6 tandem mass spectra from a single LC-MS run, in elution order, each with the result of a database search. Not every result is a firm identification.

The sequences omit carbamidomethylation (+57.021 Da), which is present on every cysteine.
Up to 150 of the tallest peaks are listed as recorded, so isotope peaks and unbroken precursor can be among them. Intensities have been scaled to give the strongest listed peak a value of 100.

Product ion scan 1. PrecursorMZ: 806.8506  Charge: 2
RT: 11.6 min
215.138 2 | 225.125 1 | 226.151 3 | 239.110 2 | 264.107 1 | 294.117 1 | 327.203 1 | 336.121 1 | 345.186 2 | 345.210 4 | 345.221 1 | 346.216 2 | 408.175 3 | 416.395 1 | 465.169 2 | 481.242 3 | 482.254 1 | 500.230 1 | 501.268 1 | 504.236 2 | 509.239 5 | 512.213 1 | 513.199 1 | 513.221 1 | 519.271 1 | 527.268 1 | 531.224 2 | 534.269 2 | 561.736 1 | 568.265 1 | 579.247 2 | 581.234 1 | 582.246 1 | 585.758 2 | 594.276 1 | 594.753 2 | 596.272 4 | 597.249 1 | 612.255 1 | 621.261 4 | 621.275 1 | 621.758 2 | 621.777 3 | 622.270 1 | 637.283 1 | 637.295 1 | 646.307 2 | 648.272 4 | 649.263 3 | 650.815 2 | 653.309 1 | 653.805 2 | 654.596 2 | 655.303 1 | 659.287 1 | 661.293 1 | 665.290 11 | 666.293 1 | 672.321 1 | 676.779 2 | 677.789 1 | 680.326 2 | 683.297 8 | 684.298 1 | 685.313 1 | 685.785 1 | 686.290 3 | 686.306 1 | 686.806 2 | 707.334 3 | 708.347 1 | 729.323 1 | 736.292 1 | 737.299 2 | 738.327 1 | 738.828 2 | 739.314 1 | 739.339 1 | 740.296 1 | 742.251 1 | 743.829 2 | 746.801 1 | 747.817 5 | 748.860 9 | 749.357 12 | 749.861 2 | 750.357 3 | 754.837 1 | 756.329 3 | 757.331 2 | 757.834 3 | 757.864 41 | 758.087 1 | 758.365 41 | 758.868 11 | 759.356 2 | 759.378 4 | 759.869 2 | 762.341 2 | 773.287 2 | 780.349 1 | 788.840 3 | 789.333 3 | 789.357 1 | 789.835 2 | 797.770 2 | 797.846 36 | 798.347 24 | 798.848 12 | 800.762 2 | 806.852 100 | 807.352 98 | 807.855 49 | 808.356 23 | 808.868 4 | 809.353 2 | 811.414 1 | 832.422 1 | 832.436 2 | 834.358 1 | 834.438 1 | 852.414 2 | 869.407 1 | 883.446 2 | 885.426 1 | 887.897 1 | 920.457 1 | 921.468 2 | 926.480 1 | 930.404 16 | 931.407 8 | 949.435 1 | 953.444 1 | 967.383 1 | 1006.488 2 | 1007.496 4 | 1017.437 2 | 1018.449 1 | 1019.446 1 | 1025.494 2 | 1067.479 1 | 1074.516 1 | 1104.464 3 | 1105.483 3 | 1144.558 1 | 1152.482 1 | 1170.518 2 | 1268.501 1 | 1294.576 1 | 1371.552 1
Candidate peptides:
  EIEHSSPPSHS(+79.97)PKT, probable, 90%
  EIEHSSPPS(+79.97)HSPKT, unlikely, 5%
Formula: C65H102N19O27P | Explained intensity: 73%
What each peak is, assuming the first:
215.138  a2
225.125  b2-H2O
327.203  y3-H2O
345.210  y3
346.216  y3 M+1
408.175  y7-H2O++
481.242  a4
509.239  b4
512.213  y4
585.758  b11-H3PO4++
596.272  b5
612.255  y11-H2O++
621.275  y11++
649.263  y5
655.303  a6
665.290  b6-H2O
666.293  b6-H2O M+1
676.779  y12-H2O++
683.297  b6
684.298  b6 M+1
685.785  y12++
736.292  y6
738.327  b13-H2O++
738.828  b13-H2O++ M+1
757.864  prec-H3PO4++
758.365  prec-H3PO4++ M+1
758.868  prec-H3PO4++ M+2
762.341  b7-H2O
780.349  b7
797.846  prec-H2O++
798.347  prec-H2O++ M+1
798.848  prec-H2O++ M+2
806.852  prec++
807.352  prec++ M+1
807.855  prec++ M+2
808.356  prec++ M+3
832.436  y8-H3PO4
930.404  y8
931.407  y8 M+1
1006.488  y10-H3PO4
1017.437  y9
1018.449  y9 M+1
1019.446  y9 M+2
1104.464  y10
1170.518  b11-H3PO4
1268.501  b11

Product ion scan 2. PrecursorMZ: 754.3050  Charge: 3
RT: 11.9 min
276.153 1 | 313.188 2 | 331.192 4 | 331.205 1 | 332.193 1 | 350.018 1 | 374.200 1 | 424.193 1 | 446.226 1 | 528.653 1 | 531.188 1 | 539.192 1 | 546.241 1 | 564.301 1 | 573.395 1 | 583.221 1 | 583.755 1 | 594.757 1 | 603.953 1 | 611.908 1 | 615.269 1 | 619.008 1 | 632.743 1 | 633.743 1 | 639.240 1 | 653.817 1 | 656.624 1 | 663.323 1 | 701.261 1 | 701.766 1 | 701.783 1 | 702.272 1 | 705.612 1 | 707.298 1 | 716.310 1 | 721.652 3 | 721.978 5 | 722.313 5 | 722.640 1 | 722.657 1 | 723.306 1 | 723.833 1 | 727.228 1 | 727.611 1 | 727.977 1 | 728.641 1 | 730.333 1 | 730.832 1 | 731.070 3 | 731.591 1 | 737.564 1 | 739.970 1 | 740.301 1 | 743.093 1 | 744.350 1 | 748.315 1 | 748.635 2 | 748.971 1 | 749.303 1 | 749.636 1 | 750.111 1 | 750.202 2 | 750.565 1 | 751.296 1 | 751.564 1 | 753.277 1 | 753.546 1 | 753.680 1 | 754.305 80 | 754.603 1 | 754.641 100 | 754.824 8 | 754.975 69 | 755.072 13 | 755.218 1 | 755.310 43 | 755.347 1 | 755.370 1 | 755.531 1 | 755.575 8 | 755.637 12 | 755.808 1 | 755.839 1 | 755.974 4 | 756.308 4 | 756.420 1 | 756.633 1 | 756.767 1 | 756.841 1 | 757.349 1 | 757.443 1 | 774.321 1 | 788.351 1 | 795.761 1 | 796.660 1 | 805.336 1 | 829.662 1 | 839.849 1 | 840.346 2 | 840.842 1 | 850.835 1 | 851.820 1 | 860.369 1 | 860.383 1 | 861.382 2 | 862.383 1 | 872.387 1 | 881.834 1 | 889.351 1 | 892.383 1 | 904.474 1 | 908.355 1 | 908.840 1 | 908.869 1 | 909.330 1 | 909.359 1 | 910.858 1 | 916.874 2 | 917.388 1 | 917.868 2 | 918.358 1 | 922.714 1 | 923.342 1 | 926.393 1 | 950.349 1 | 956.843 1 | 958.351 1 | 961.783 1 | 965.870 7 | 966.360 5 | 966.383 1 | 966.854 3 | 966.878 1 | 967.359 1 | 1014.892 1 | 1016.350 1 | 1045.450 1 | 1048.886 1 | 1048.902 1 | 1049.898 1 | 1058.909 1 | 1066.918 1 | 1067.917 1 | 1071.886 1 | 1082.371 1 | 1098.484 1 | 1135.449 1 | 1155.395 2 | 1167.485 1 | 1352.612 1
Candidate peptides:
  TASRS(+79.97)PASCHEHPMADDPSK, possible, 55%
  TAS(+79.97)RSPASCHEHPMADDPSK, unlikely, 20%
  T(+79.97)ASRSPASCHEHPMADDPSK, unlikely, 10%
What each peak is, assuming the first:
313.188  y3-H2O
331.192  y3
332.193  y3 M+1
446.226  y4
583.221  b5
583.755  b11-H3PO4++
615.269  y6-NH3
632.743  b11++
701.261  b12++
701.766  b12++ M+1
702.272  b12++ M+2
721.652  prec-H3PO4+++
748.315  prec-H2O+++
748.635  prec-NH3+++
748.971  prec-NH3+++ M+1
749.303  prec-NH3+++ M+2
749.636  prec-NH3+++ M+3
754.305  prec+++
754.641  prec+++ M+1
754.975  prec+++ M+2
755.310  prec+++ M+3
839.849  y15++
850.835  b15++
860.383  y8
908.355  b16++
916.874  b17-H3PO4++
923.342  y16++
956.843  b17-H2O++
965.870  b17++
1048.902  b19-H2O++
1135.449  b10

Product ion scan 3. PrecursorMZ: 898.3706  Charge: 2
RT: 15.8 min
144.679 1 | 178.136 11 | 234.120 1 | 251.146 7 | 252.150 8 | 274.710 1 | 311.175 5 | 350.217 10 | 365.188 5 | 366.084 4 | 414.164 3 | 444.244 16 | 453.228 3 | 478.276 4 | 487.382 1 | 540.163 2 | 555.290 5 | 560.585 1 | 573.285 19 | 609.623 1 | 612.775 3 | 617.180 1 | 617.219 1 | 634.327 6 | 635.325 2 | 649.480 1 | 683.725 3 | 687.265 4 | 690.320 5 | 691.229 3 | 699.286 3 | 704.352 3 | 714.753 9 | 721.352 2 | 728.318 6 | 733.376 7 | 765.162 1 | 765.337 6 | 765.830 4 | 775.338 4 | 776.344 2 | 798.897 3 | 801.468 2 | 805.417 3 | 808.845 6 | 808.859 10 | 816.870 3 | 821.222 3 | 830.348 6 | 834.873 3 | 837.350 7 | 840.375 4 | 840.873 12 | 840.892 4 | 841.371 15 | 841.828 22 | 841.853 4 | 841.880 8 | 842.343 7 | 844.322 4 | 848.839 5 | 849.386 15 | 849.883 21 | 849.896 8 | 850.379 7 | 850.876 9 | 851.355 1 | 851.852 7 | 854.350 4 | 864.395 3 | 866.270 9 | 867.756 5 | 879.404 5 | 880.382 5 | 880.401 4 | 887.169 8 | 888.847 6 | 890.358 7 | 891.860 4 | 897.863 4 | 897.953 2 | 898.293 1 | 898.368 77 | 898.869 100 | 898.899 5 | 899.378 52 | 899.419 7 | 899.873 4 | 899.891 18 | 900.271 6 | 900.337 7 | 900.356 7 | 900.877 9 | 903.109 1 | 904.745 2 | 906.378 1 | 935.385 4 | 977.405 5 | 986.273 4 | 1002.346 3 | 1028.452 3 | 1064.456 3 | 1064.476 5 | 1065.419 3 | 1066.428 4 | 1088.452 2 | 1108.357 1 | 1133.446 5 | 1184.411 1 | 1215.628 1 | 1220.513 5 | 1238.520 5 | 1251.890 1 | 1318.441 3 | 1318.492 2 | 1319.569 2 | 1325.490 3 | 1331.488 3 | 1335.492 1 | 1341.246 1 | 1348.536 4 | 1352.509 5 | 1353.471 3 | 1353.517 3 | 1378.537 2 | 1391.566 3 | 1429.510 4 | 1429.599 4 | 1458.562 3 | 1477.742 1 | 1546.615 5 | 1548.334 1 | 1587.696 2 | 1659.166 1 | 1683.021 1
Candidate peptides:
  IHVQSSS(+79.97)DSSDEPAEK, unlikely, 35%
  IHVQS(+79.97)SSDSSDEPAEK, unlikely, 35%
  IHVQSS(+79.97)SDSSDEPAEK, unlikely, 25%
What each peak is, assuming the first:
251.146  b2
350.217  b3
444.244  y4
478.276  b4
573.285  y5
634.327  b6-H2O
635.325  b6-H2O M+1
714.753  y13-H2O++
721.352  b7-H3PO4
775.338  y7
776.344  y7 M+1
841.828  y15++
849.386  prec-H3PO4++
849.883  prec-H3PO4++ M+1
850.379  prec-H3PO4++ M+2
850.876  prec-H3PO4++ M+3
898.368  prec++
898.869  prec++ M+1
899.378  prec++ M+2
899.873  prec++ M+3
977.405  y9
1133.446  y11-H3PO4
1348.536  y13-H3PO4
1352.509  b12
1353.517  b12 M+1
1429.510  y13-NH3

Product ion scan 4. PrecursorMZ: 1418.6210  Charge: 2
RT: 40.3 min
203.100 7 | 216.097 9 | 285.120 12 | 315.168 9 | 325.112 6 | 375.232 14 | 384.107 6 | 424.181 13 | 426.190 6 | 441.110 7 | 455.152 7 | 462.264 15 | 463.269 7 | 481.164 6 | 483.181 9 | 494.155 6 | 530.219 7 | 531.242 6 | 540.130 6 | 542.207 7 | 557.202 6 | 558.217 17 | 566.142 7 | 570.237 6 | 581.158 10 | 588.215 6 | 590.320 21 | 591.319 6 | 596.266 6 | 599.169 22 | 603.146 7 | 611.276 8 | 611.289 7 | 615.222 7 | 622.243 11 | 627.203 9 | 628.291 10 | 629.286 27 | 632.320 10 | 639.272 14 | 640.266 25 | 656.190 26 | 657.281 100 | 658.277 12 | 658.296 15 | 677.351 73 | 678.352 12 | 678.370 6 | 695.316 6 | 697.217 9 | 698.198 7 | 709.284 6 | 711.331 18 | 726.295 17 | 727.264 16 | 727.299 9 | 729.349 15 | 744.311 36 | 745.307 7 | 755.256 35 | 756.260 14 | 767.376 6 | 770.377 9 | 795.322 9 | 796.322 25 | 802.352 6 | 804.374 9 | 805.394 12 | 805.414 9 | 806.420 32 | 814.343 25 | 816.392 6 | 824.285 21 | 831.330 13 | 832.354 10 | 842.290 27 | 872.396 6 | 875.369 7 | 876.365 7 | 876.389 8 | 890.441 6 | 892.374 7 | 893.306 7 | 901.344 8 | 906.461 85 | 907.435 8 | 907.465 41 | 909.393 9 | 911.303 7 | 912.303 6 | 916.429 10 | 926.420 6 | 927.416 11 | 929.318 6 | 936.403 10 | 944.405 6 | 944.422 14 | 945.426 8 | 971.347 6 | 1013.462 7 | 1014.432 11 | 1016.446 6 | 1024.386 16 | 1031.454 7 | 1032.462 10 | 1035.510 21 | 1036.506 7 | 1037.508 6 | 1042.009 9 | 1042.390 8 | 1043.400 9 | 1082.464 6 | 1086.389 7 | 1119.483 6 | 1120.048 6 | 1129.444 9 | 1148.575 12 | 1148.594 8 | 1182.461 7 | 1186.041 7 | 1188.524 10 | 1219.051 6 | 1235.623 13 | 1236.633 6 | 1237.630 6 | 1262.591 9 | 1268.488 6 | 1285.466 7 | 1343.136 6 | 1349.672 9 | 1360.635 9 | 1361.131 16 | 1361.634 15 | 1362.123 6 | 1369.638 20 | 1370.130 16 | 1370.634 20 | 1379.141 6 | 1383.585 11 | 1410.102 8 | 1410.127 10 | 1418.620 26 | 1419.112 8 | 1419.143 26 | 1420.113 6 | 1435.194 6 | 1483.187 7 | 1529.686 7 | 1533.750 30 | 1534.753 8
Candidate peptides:
  SQS(+79.97)SEGVSSLSSSPSNSLETQSQSLSR, likely, 80%
  S(+79.97)QSSEGVSSLSSSPSNSLETQSQSLSR, unlikely, 10%
  SQSS(+79.97)EGVSSLSSSPSNSLETQSQSLSR, unlikely, 10%
What each peak is, assuming the first:
216.097  b2
285.120  b3-H3PO4
315.168  int. NSL
375.232  y3
462.264  y4
463.269  y4 M+1
558.217  b6-H3PO4
581.158  b5-H2O
590.320  y5
591.319  y5 M+1
599.169  b5
628.291  int. PSNSLE
656.190  b6
657.281  b7-H3PO4
677.351  y6
678.352  y6 M+1
727.264  a7
744.311  b8-H3PO4
755.256  b7
756.260  b7 M+1
767.376  y14++
805.414  y7
824.285  b8-H2O
831.330  b9-H3PO4
842.290  b8
906.461  y8
907.465  y8 M+1
911.303  b9-H2O
912.303  b9-H2O M+1
929.318  b9
944.422  b10-H3PO4
945.426  b10-H3PO4 M+1
1024.386  b10-H2O
1031.454  b11-H3PO4
1035.510  y9
1036.506  y9 M+1
1037.508  y9 M+2
1042.390  b10
1043.400  b10 M+1
1129.444  b11
1148.594  y10
1219.051  y24-NH3++
1235.623  y11
1236.633  y11 M+1
1237.630  y11 M+2
1285.466  b13-H2O
1349.672  y12
1369.638  prec-H3PO4++
1370.130  prec-H3PO4++ M+1
1370.634  prec-H3PO4++ M+2
1410.127  prec-NH3++
1418.620  prec++
1419.112  prec++ M+1
1533.750  y14
1534.753  y14 M+1

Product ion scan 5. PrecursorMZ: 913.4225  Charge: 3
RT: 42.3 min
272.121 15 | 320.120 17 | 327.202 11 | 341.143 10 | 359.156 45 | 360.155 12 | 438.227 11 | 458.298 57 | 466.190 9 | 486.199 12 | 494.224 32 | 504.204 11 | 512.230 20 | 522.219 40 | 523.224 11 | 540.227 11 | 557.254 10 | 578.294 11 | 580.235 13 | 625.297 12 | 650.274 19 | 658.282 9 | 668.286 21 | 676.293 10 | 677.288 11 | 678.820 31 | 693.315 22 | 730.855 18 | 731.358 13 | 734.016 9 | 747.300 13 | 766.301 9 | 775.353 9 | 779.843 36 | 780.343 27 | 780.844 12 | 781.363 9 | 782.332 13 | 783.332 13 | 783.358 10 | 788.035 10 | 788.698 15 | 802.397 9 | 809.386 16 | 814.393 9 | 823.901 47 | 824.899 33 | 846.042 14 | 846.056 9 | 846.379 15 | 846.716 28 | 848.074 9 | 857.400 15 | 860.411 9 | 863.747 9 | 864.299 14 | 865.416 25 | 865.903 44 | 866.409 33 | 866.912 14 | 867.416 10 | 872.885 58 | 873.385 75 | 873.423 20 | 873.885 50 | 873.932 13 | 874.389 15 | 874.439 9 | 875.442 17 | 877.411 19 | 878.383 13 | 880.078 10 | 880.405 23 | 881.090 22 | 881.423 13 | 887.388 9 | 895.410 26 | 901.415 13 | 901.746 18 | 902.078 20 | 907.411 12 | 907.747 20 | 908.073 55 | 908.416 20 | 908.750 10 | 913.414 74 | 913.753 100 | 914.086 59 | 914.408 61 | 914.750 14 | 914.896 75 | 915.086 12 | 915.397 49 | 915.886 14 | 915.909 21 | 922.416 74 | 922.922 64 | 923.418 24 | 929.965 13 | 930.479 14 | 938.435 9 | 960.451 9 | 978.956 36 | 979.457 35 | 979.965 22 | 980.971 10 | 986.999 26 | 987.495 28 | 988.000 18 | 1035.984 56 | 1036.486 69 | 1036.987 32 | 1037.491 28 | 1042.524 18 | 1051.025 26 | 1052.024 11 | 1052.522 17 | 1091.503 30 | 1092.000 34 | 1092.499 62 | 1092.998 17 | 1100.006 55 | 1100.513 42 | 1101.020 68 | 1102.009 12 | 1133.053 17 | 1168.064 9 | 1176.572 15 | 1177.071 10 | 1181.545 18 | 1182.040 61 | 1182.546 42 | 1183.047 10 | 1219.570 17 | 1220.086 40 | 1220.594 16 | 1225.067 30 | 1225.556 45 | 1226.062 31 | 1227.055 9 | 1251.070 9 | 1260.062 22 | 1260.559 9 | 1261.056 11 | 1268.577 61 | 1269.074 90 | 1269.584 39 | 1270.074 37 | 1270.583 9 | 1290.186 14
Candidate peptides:
  TTSSYQNLVWSDHSQELHS(+79.97)PTLK, confident, 98%
Formula: C116H177N32O43P | Explained intensity: 63%
What each peak is:
272.121  b3-H2O
327.202  int. NLV
359.156  b4-H2O
360.155  b4-H2O M+1
438.227  y7++
458.298  y4
466.190  int. SSYQ
494.224  y8-NH3++
522.219  b5-H2O
523.224  b5-H2O M+1
540.227  b5
625.297  y5
650.274  b6-H2O
668.286  b6
678.820  y11++
730.855  y13-H3PO4++
731.358  y13-H3PO4++ M+1
779.843  y13++
780.343  y13++ M+1
780.844  y13++ M+2
782.332  b7
783.332  b7 M+1
823.901  y14-H3PO4++
846.056  y21+++
867.416  a8
872.885  y14++
873.385  y14++ M+1
873.423  y15-H3PO4++
873.885  y14++ M+2
873.932  y15-H3PO4++ M+1
874.389  y14++ M+3
874.439  y15-H3PO4++ M+2
875.442  y7
877.411  b8-H2O
878.383  b8-NH3
895.410  b8
907.411  prec-H2O+++
907.747  prec-H2O+++ M+1
908.073  prec-H2O+++ M+2
908.416  prec-H2O+++ M+3
913.414  prec+++
913.753  prec+++ M+1
914.086  prec+++ M+2
922.416  y15++
922.922  y15++ M+1
923.418  y15++ M+2
929.965  y16-H3PO4++
978.956  y16++
979.457  y16++ M+1
979.965  y16++ M+2
986.999  y17-H3PO4++
987.495  y17-H3PO4++ M+1
988.000  y17-H3PO4++ M+2
1035.984  y17++
1036.486  y17++ M+1
1036.987  y17++ M+2
1037.491  y17++ M+3
1051.025  y18-H3PO4++
1091.503  y18-NH3++
1092.000  y18-NH3++ M+1
1092.499  y18-NH3++ M+2
1092.998  y18-NH3++ M+3
1100.006  y18++
1100.513  y18++ M+1
1101.020  y18++ M+2
1181.545  y19++
1219.570  y10
1225.067  y20++
1260.062  y21-NH3++
1260.559  y21-NH3++ M+1
1261.056  y21-NH3++ M+2
1268.577  y21++
1269.074  y21++ M+1
1269.584  y21++ M+2

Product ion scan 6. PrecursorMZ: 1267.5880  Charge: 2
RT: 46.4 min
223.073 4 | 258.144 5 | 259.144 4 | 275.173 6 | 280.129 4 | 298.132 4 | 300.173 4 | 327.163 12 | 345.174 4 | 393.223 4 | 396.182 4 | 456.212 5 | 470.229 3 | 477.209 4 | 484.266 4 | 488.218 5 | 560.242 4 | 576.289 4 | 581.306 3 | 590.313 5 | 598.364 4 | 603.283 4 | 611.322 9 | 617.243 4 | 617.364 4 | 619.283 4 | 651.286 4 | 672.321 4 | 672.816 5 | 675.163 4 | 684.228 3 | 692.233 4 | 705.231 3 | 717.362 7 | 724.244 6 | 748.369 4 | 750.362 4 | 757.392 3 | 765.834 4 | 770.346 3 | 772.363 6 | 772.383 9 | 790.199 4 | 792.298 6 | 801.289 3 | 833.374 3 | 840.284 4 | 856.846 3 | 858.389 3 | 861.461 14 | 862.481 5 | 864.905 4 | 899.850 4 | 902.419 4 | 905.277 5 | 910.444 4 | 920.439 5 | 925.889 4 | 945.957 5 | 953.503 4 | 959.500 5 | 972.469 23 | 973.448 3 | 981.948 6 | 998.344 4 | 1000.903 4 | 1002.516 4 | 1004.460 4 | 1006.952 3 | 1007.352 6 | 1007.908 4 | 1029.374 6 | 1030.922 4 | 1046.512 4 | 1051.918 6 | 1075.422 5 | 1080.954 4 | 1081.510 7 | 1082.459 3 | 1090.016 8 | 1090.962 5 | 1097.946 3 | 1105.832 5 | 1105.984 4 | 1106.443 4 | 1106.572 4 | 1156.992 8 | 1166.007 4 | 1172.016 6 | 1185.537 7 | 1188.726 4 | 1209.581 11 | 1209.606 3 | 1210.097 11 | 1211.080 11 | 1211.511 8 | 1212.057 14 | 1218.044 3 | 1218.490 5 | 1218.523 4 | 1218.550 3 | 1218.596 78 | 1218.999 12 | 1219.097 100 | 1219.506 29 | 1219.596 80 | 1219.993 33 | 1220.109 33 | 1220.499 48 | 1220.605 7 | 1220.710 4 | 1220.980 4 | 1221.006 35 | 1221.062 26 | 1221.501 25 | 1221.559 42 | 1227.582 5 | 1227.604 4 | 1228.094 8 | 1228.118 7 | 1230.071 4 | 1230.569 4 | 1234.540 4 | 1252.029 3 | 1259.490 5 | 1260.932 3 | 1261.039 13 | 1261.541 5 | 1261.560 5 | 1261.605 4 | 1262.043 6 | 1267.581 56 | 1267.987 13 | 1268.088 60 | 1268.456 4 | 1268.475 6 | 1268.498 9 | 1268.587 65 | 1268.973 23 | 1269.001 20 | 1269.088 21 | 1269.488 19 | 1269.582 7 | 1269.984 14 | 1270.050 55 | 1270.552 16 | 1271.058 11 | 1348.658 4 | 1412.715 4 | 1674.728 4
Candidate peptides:
  GSLSLS(+79.97)FEREPSTSDLGTTDVQK, likely, 70%
  GSLS(+79.97)LSFEREPSTSDLGTTDVQK, unlikely, 10%
  GSLSLSFEREPSTS(+79.97)DLGTTDVQK, unlikely, 5%
What each peak is, assuming the first:
258.144  b3
275.173  y2
327.163  b4-H2O
345.174  b4
590.313  y5
748.369  y7
861.461  y8
959.500  b9-H3PO4
1046.512  y10-NH3
1080.954  b20++
1081.510  b21-H3PO4++
1090.016  y20-H3PO4++
1185.537  b22-H2O++
1218.596  prec-H3PO4++
1219.097  prec-H3PO4++ M+1
1219.596  prec-H3PO4++ M+2
1230.071  y22-H2O++
1230.569  y22-H2O++ M+1
1267.581  prec++
1268.088  prec++ M+1
1348.658  y13

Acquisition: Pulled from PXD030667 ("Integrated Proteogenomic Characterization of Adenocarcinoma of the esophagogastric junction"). The sample was prepared from Homo sapiens. Proteins were cut into peptides with trypsin. Analysis was carried out on autoflex.